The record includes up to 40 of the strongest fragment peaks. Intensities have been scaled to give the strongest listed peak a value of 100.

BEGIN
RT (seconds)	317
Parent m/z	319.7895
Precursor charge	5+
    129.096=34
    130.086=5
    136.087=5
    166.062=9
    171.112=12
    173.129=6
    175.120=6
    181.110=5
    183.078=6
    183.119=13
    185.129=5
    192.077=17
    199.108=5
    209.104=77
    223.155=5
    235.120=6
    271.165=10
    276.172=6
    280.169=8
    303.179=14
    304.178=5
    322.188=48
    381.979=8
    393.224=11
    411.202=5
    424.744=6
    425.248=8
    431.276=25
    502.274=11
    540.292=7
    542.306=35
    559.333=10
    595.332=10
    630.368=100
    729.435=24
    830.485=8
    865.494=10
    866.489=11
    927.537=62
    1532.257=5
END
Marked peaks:
y1-NH3	130.086
int. VA	171.112
a2	181.110
int. IA	185.129
int. PT	199.108
b2	209.104
int. FK	276.172
y4 2+	280.169
b3-H2O	304.178
b3	322.188
b4	393.224
b8-H2O 2+	424.744
y11 3+	425.248
y3	431.276
b5	540.292
y4-NH3	542.306
y4	559.333
y5	630.368
y6	729.435
y7	830.485
b8	866.489
y8	927.537
Match: AHIAFKPTVAQQRK
Certainty: 0.99
Other possibilities: none close
PTMs: none
Formula: C72H119N23O18
Precursor mass error: +0.5 ppm
Explained intensity: 73%
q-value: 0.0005
Observed mass: 1593.911 Da
Residues whose order the peaks leave open: A1-H2, Q12-K14

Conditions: Proteolytic enzyme: trypsin. Spectrometer: Q Exactive.